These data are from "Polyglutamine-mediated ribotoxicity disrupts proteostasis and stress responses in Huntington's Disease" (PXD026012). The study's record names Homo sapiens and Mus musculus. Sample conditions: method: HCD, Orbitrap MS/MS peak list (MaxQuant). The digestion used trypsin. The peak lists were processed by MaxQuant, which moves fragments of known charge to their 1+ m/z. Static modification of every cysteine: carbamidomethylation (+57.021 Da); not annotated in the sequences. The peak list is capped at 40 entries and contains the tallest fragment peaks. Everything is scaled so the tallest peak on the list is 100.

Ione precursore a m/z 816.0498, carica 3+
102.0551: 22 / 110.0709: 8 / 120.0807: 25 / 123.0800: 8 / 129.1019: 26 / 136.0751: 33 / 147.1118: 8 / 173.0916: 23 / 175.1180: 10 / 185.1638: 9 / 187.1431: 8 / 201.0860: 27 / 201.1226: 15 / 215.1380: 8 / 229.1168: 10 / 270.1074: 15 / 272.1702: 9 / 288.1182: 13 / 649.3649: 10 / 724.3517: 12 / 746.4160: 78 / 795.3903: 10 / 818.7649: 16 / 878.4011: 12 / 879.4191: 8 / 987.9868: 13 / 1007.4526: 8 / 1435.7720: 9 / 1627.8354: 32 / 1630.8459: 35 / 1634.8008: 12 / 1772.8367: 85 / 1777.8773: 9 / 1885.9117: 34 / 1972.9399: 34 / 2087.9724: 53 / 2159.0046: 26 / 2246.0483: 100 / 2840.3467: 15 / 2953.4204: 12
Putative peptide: AESADSLGSEDRDLLYSIDAYR, probability 90%
Elemental formula: C103H160N28O41
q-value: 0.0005
Order not fixed by the main ion series: A1-E2, G8-Y16, S17-Y21
Peaks accounted for: imm E at 102.06, imm Y at 136.08, a_2+ at 173.09, y_1+ at 175.12, b_2+ at 201.09, internal-SL at 201.12, internal-DL at 229.12, b_3-H2O+ at 270.11, b_3+ at 288.12, y_6+ at 724.35, y_15-NH3++ at 878.40, y_15+ at 1772.84, y_16+ at 1885.91, y_17+ at 1972.94, y_18+ at 2087.97, y_19+ at 2159.00, y_20+ at 2246.05